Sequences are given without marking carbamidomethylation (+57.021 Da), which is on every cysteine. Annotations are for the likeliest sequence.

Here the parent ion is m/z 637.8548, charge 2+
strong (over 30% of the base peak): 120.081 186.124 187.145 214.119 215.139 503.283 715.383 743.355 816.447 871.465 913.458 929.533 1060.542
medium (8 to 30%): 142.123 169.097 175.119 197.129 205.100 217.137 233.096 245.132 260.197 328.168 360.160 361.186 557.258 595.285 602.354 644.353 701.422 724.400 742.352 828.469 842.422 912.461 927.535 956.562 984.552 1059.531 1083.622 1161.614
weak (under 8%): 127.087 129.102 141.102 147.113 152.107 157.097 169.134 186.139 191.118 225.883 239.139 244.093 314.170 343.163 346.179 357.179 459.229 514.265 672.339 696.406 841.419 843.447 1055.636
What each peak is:
  147.113 y1 +K
  260.197 y2 +L
  503.283 y4 +NE
  602.354 y5 +V
  701.422 y6 +V
  816.447 y7 +D
  929.533 y8 +L
  1161.614 y10 +TM
  215.139 b2 +LT
  346.179 b3 +M
  129.102 y1-H2O
  197.129 b2-H2O
  328.168 b3-H2O
  187.145 a2
  314.170 int(DVV)
  343.163 int(VNE)
  357.179 int(NEL)
  360.160 int(MLD)
  459.229 int(MLDV)
Plausible peptides:
1. LTMLDVVNELK 0.99
Elemental formula: C56H99N13O18S
Calculated monoisotopic mass: 1273.6952 Da
Share of listed intensity explained: 32%
Bonds covered: 9 of 10
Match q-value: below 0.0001
From protein: Inositol-tetrakisphosphate 1-kinase (LOC101262819, A0A3Q7GZJ6)
Precursor neutral mass: 1273.695 Da
Order not shown by the fragments: N8-E9
Probable co-eluting peptide: LRDEPLFLVLAQNVQR/3 at m/z 637.70, with y1 175.119, b4 514.265, y5 644.353, y6 715.383, b6 724.400, y7 828.469, b7 871.465, y8 927.535, b8 984.552, b9 1083.622

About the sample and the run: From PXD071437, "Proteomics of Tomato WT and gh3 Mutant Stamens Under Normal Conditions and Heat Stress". The origin of the sample is Solanum lycopersicum. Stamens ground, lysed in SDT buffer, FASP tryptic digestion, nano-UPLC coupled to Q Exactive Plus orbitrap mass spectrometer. Recorded for this sample: strain: Micro-Tom; material: stamens from 10 mm floral buds. Protein digestion was performed with trypsin.